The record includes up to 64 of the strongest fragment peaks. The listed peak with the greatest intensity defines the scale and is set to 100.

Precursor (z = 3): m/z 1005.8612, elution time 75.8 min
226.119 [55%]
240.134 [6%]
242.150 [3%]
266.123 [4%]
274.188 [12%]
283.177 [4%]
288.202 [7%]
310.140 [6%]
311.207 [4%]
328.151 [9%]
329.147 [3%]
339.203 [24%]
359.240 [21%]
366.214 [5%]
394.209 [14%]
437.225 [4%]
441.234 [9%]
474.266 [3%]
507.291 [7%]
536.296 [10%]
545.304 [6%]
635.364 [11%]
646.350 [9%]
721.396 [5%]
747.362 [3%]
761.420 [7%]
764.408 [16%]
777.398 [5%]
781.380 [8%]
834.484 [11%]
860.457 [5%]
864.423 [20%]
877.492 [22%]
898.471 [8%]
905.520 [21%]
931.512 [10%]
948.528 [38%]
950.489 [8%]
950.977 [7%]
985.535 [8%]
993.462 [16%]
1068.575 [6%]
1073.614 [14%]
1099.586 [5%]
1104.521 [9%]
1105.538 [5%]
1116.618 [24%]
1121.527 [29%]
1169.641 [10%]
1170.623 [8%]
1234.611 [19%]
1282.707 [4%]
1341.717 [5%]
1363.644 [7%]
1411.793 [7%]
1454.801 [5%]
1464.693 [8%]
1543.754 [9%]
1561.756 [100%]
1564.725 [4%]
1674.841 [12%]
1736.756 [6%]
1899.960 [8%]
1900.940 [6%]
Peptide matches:
#1 HQK(carb)VVEIAPAPQLPTEIQESMTADAIR | 90%
PTMs: carbamylation on K3
Molecular formula: C130H215N37O43S
Theoretical neutral mass: 3014.5495 Da
Precursor error: +4.1 ppm
Matched intensity: 77%
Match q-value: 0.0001
Precursor neutral mass: 3014.562 Da
Assignments: y2 +IR = 288.20, y3 +A = 359.24, y4 +D = 474.27, y5 +A = 545.30, y6 +T = 646.35, y7 +M = 777.40, y8 +S = 864.42, y9 +E = 993.46, y10 +Q = 1121.53, y11 +I = 1234.61, y12 +E = 1363.64, y13 +T = 1464.69, y14 +P = 1561.76, y14^2+ = 781.38, y15 +L = 1674.84, y17 +PQ = 1899.96, y17^2+ = 950.49, b2 +HQ = 266.12, b3 +K(carb) = 437.23, b4 +V = 536.30, b5 +V = 635.36, b6 +E = 764.41, b7 +I = 877.49, b8 +A = 948.53, b10 +PA = 1116.62, b12 +PQ = 1341.72, b13 +L = 1454.80, y14-18 = 1543.75, b7-17 = 860.46, b8-17 = 931.51, b10-17 = 1099.59, int PQ = 226.12, int APA = 240.13, int QL = 242.15, int PTE-18 = 310.14, int PTE = 328.15, int PQL = 339.20, int PAPQ = 394.21, int LPTE = 441.23, int PAPQL = 507.29

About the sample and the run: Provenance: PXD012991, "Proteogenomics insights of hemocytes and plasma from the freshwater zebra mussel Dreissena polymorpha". The sample was taken from Dreissena polymorpha. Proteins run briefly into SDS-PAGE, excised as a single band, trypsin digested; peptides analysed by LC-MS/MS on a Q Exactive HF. Digested with trypsin.